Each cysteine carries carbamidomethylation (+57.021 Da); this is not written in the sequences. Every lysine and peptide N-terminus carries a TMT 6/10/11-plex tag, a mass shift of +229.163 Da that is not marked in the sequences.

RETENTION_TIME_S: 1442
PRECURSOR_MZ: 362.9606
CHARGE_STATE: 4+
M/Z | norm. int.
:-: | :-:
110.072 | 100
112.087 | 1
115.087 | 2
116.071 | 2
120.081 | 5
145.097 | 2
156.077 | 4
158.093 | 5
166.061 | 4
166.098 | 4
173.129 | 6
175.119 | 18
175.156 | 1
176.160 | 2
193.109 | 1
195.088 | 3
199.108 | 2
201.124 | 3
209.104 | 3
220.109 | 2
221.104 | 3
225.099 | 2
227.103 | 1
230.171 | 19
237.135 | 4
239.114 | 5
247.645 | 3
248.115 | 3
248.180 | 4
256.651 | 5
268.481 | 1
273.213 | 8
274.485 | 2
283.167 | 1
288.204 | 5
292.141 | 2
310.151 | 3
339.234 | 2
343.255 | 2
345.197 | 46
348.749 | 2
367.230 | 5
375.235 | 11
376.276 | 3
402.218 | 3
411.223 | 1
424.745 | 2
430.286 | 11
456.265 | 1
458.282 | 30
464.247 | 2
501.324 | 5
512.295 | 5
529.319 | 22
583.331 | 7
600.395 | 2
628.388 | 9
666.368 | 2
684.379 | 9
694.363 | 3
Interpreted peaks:
175.119	y1 +R
288.204	y2 +L
375.235	y3 +S
512.295	y4 +H
256.651	y4^2+
583.331	y5 +A
684.379	y6 +T
411.223	y7^2+ +H
274.485	y7^3+
345.197	b1 +D
458.282	b2 +L
529.319	b3 +A
628.388	b4 +V
158.093	y1-17
247.645	y4-18^2+
283.167	y5-18^2+
666.368	y6-18
402.218	y7-18^2+
424.745	b6-18^2+
430.286	a2
501.324	a3
600.395	a4
173.129	internal-SL-28
201.124	internal-SL
209.104	internal-AH
221.104	internal-HT-18
225.099	internal-HS
237.135	internal-VH
239.114	internal-HT
292.141	internal-HTA-18
310.151	internal-HTA
110.072	immonium H
112.087	immonium R-17
230.171	whole tag
Proposed sequence: DLAVHTAHSLR
Confidence in the match: 0.99
Modified residues: only the fixed ones | Formula: C60[13C]4H106N19[15N]O18 | Calculated monoisotopic mass: 1447.8099 Da | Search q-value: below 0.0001 | Precursor neutral mass: 1447.813 Da | Stretches of unproven order: none

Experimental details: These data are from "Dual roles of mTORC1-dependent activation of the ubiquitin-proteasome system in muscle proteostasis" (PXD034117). The sample comes from Mus musculus. Sample conditions: material: skeletal muscle. Enzyme: trypsin. Acquired on Q Exactive HF.